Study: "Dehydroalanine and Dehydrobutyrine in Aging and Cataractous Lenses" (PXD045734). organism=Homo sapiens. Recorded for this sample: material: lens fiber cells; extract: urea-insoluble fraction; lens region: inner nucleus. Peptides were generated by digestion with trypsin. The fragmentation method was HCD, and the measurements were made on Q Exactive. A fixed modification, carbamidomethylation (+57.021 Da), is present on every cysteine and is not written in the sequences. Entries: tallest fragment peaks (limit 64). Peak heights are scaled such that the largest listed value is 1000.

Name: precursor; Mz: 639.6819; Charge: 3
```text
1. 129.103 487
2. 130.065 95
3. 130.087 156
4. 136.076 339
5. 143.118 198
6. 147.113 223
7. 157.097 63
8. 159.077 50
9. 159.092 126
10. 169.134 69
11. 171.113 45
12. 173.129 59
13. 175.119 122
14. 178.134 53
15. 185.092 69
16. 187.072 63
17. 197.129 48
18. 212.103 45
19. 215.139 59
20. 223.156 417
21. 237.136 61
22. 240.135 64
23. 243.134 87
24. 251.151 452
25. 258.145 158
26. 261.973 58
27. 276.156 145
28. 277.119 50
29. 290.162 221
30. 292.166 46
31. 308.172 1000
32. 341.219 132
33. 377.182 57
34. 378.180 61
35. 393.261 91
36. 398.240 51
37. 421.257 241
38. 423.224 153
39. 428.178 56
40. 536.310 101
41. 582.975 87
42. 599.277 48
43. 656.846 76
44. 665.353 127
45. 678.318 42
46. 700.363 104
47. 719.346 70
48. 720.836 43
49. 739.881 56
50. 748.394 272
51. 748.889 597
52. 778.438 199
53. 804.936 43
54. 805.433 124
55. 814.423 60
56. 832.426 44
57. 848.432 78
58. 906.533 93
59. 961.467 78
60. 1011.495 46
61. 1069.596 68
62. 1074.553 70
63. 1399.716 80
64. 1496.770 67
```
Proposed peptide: AVHLPSGGQ[+0.9840]YKIQ[+0.9840]IFEK
Assignment confidence: probable, 95%
Mods: deamidation on Q9 and deamidation on Q13
Explained intensity: 79%
Source protein: Gamma-crystallin S (CRYGS, P22914)
Taxon: Homo sapiens
Annotation: y1-H2O at 129.103, y1-NH3 at 130.087, immonium Y at 136.076, a2 at 143.118, y1 at 147.113, int. PS-CO at 157.097, int. GQ[+0.9840]-CO at 159.077, b2 at 171.113, int. PS at 185.092, int. GQ[+0.9840] at 187.072, int. IQ[+0.9840]-CO at 215.139, int. HL-CO at 223.156, int. VH at 237.136, int. IQ[+0.9840] at 243.134, int. HL at 251.151, y2-H2O at 258.145, y2 at 276.156, int. FE at 277.119, b3-H2O at 290.162, int. YK at 292.166, b3 at 308.172, a4 at 393.261, b4 at 421.257, y3 at 423.224, int. PSGGQ[+0.9840] at 428.178, y4 at 536.310, y15+++ at 582.975, y11++ at 656.846, y5 at 665.353, y12++ at 700.363, y13-H2O++ at 739.881, y13++ at 748.889, y6 at 778.438, y14++ at 805.433, b9 at 848.432, y7 at 906.533, b10 at 1011.495, y8 at 1069.596, y12 at 1399.716, y13 at 1496.770